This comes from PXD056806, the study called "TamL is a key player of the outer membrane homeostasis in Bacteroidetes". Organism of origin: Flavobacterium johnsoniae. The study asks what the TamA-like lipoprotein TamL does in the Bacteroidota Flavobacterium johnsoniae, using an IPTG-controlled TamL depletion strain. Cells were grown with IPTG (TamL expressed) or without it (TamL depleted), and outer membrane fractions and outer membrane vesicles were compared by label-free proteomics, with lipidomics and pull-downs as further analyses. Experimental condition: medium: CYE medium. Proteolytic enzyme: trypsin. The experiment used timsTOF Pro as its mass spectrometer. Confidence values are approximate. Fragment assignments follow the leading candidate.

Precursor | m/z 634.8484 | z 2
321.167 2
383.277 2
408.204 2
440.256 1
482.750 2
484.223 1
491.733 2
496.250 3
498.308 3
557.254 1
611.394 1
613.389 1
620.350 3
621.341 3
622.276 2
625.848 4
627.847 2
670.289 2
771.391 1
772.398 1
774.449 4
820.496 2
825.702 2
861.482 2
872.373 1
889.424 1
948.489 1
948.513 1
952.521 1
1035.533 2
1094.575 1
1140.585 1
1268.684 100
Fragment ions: y(4) 408.204, y(7) +IYS 771.391, b(3) +RLI 383.277, b(4) +D 498.308, b(5) +I 611.394, b(6) +Y 774.449, b(7) +S 861.482, b(8) +S 948.513, b(9) +S 1035.533, y(9)-NH3^2 491.733, y(10)-H2O 1094.575, precursor-H2O^2 625.848, precursor 1268.684, y(7) iso1 772.398
What it could be:
1. RLIDIYSSSSK (0.99)
Molecular formula: C55H93N15O19; Error: +4.0 ppm; Organism: Flavobacterium johnsoniae; Neutral mass: 1267.682 Da; Order not shown by the fragments: R1-I3, S10-K11